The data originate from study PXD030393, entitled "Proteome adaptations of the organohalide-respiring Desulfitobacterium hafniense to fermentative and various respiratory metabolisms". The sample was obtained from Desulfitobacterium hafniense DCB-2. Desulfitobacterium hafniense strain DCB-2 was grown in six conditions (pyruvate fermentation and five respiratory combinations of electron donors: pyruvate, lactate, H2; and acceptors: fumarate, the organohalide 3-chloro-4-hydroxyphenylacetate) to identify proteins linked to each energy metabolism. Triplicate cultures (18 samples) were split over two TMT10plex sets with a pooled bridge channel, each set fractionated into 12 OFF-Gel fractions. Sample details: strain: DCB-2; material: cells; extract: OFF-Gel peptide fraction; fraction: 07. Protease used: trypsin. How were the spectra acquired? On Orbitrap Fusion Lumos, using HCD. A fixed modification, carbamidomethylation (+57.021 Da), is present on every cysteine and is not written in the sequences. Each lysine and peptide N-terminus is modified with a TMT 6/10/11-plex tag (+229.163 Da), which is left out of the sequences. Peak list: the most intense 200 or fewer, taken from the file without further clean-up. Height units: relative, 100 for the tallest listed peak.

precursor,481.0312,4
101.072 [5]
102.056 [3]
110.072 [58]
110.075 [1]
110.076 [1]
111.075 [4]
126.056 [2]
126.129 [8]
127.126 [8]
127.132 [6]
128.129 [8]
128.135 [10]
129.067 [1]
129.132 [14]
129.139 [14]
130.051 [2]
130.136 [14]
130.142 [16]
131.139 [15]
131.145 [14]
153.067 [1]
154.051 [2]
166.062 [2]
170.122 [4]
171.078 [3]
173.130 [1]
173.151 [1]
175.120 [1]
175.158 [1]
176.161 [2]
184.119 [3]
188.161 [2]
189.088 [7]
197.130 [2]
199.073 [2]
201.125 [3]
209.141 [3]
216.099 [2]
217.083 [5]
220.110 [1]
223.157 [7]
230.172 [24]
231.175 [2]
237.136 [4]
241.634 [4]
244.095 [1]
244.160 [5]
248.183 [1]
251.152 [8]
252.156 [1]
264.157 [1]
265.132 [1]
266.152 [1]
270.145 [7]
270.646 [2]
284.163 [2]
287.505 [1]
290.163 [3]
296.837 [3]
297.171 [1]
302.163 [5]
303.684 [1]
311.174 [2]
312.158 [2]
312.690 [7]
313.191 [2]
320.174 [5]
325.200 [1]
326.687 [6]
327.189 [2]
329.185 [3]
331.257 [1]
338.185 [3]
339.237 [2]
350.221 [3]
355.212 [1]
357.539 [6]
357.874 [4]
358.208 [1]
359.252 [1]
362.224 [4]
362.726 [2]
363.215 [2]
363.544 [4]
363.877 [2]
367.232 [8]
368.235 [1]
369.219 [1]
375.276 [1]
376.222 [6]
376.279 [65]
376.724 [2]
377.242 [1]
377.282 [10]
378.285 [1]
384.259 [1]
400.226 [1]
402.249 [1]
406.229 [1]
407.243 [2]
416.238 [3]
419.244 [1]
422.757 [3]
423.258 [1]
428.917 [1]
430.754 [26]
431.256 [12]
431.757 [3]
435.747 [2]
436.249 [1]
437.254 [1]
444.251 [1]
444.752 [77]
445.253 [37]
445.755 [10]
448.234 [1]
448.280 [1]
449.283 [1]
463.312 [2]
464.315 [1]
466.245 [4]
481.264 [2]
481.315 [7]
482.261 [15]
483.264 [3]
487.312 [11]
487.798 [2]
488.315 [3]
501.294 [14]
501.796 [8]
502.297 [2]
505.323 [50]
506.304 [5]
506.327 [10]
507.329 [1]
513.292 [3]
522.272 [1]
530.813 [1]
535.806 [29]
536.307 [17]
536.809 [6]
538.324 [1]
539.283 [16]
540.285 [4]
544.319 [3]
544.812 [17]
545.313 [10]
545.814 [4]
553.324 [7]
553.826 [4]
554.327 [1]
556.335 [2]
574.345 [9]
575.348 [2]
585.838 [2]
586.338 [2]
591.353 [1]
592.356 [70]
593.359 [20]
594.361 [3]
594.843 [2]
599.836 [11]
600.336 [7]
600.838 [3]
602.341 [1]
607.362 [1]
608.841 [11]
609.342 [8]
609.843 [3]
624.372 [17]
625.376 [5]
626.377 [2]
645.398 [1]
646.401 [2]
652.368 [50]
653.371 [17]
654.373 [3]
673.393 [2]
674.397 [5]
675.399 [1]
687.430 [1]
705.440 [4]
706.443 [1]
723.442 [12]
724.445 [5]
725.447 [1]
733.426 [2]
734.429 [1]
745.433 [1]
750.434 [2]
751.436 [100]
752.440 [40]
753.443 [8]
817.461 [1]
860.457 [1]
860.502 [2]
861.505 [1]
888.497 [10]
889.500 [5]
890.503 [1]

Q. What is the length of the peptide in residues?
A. 13 residues.

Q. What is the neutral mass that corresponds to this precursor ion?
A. 1920.096 Da, from (m/z − 1.00728) × 4.

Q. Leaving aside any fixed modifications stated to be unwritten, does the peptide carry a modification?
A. Nope.

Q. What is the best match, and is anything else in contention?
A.
1. HDGLVHISQISEK, 0.99

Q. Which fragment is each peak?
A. 101.072 (imm Q), 102.056 (imm E), 110.072 (imm H), 111.075 (imm H iso1), 126.129 (reporter), 127.126 (reporter), 127.132 (reporter), 128.129 (reporter), 128.135 (reporter), 129.132 (reporter), 129.139 (reporter), 130.136 (reporter), 130.142 (reporter), 131.139 (reporter), 131.145 (reporter), 173.130 (internal-IS-CO), 184.119 (b1++), 189.088 (internal-SE-CO), 199.073 (internal-SE-H2O), 201.125 (internal-IS), 209.141 (internal-VH-CO), 216.099 (internal-SQ), 217.083 (internal-SE), 223.157 (internal-HI-CO), 230.172 (whole tag), 231.175 (whole tag iso1), 237.136 (internal-VH), 241.634 (b2++), 244.160 (y2-H2O++), 251.152 (internal-HI), 252.156 (internal-HI iso1), 270.145 (b3++), 270.646 (b3++ iso1), 296.837 (b6+++), 297.171 (b6+++ iso1), 311.174 (internal-ISQ-H2O), 320.174 (internal-HIS-H2O), 326.687 (b4++), 327.189 (b4++ iso1), 329.185 (internal-ISQ), 338.185 (internal-HIS), 339.237 (a1), 350.221 (internal-LVH), 359.252 (y1-NH3), 363.544 (b8+++), 363.877 (b8+++ iso1), 367.232 (b1), 368.235 (b1 iso1), 376.222 (b5++), 376.279 (y1), 376.724 (b5++ iso1), 377.282 (y1 iso1), 378.285 (y1 iso2), 406.229 (b9+++), 407.243 (internal-GLVH), 435.747 (b6-H2O++), 436.249 (b6-H2O++ iso1), 437.254 (internal-VHIS), 444.752 (b6++), 445.253 (b6++ iso1), 445.755 (b6++ iso2), 466.245 (internal-HISQ), 487.312 (y2-H2O), 488.315 (y2-H2O iso1), 501.294 (b7++), 501.796 (b7++ iso1), 502.297 (b7++ iso2), 505.323 (y2), 506.327 (y2 iso1), 507.329 (y2 iso2), 535.806 (b8-H2O++), 536.307 (b8-H2O++ iso1), 536.809 (b8-H2O++ iso2), 539.283 (b3), 540.285 (b3 iso1), 544.812 (b8++), 545.313 (b8++ iso1), 545.814 (b8++ iso2), 574.345 (y3-H2O), 575.348 (y3-H2O iso1), 585.838 (y8++), 586.338 (y8++ iso1), 592.356 (y3), 593.359 (y3 iso1), 594.361 (y3 iso2), 599.836 (b9-H2O++), 600.336 (b9-H2O++ iso1), 600.838 (b9-H2O++ iso2), 608.841 (b9++), 609.342 (b9++ iso1), 609.843 (b9++ iso2), 624.372 (a4), 625.376 (a4 iso1), 652.368 (b4), 653.371 (b4 iso1), 654.373 (b4 iso2), 687.430 (y4-H2O), 705.440 (y4), 706.443 (y4 iso1), 723.442 (a5), 724.445 (a5 iso1), 725.447 (a5 iso2), 733.426 (b5-H2O), 734.429 (b5-H2O iso1), 751.436 (b5), 752.440 (b5 iso1), 753.443 (b5 iso2), 860.502 (a6), 861.505 (a6 iso1), 888.497 (b6), 889.500 (b6 iso1), 890.503 (b6 iso2)
Probable co-eluting peptide: ADPISTQVVQR, 3+, precursor 481.61. Ions: 175.120 (y1), 402.249 (y3), 416.238 (b2), 513.292 (b3), 626.377 (b4), 817.461 (y7)